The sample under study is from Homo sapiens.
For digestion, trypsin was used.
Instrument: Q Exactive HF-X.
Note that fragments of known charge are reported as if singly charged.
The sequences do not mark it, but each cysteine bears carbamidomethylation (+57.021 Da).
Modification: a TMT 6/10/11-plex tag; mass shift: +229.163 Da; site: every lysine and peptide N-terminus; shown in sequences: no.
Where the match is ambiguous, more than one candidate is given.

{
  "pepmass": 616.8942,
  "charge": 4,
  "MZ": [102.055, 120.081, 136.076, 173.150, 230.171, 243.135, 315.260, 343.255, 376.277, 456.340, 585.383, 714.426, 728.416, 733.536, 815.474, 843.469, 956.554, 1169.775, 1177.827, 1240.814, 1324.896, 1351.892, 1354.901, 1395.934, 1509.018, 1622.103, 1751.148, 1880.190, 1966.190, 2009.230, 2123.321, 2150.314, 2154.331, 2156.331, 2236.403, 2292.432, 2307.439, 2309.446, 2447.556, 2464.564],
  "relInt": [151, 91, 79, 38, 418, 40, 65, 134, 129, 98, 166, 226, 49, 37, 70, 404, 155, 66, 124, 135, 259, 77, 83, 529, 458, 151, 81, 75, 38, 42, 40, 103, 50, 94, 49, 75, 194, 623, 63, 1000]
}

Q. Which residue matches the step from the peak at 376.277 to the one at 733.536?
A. That is a gap of 357.259, so it matches lysine (K) with a TMT 6/10/11-plex tag (residue mass 357.258).

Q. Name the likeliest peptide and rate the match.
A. LLEEEIIAFSKKK
Confidence: almost certain

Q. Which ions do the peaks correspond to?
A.
102.055  Imm-E
120.081  Imm-F
230.171  intact tag
243.135  internal-LE
315.260  a1
343.255  b1
376.277  y1
456.340  b2
585.383  b3
714.426  b4
733.536  y2
815.474  a5
843.469  b5
956.554  b6
1177.827  y4
1324.896  y5
1395.934  y6
1509.018  y7
1622.103  y8
1751.148  y9
1880.190  y10
2009.230  y11
2464.564  precursor

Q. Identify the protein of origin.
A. Septin-10 (SEPTIN10, Q9P0V9), residues 412 to 424.

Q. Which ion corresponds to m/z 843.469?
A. The peak at m/z 843.469 is the ion b5, which here means the first 5 residues (LLEEE), charge 1+.

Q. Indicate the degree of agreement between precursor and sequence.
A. The theoretical m/z is 616.8945, which gives an error of -0.4 ppm.

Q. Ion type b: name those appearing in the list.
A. b1, b2, b3, b4, b5 and b6.